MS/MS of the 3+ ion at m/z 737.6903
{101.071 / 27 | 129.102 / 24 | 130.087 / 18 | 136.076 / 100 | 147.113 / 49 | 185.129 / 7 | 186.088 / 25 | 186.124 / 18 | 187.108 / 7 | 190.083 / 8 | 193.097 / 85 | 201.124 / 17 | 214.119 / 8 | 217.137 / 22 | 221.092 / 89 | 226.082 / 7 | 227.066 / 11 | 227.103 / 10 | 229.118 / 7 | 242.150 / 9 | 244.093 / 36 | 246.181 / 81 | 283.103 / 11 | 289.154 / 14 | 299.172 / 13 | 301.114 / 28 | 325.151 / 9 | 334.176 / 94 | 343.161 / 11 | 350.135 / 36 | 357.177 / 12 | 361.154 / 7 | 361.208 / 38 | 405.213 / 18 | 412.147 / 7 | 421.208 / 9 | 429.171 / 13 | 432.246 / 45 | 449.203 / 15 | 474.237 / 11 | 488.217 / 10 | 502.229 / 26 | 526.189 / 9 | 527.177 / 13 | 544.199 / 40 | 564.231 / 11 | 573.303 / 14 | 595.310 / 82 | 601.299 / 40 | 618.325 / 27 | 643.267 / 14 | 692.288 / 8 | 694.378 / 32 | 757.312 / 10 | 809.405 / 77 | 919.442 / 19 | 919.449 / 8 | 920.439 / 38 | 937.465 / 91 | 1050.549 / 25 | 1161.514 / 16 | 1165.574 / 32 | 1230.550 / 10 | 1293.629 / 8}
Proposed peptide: not identified
Observed mass: 2210.049 Da

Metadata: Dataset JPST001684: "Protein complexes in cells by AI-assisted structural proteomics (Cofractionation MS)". Derived from Bacillus subtilis subsp. subtilis str. 168. The sample: strain: 168. The proteins had been digested by trypsin. Mass spectrometer: Q Exactive.